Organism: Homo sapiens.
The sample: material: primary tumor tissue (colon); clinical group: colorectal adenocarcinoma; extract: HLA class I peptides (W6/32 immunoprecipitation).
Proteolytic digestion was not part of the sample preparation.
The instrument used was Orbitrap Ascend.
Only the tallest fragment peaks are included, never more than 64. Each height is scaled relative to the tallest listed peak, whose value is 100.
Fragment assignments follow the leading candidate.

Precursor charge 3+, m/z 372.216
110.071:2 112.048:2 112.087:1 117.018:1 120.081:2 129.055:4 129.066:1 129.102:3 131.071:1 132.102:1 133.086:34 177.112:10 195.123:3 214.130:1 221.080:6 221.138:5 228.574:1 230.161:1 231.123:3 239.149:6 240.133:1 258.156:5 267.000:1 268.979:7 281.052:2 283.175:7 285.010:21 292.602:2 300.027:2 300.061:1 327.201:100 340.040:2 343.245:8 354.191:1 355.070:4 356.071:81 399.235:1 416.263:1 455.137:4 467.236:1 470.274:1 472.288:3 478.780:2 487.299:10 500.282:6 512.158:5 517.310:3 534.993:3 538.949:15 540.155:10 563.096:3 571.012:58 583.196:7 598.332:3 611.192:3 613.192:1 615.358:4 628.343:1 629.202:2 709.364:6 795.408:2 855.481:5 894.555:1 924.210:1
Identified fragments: immonium R-NH3 (112.087) | y1+ (132.102) | a2+ (230.161) | b2+ (258.156) | a3+ (343.245) | y3-NH3+ (399.235) | y3+ (416.263) | y4-NH3+ (470.274) | a4+ (472.288) | y4+ (487.299) | b4+ (500.282) | y5-NH3+ (598.332) | y5+ (615.358) | b5+ (628.343) | b7+ (855.481)
Ranking:
- RTLEQARQL (0.90)
Theoretical neutral mass: 1113.6255 Da | Intensity explained: 11% | Cleavages seen: 6 of 8 | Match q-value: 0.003 | Organism: Homo sapiens | Measured neutral mass: 1113.626 Da | Residues the ladder does not order: R1-T2, L3-E4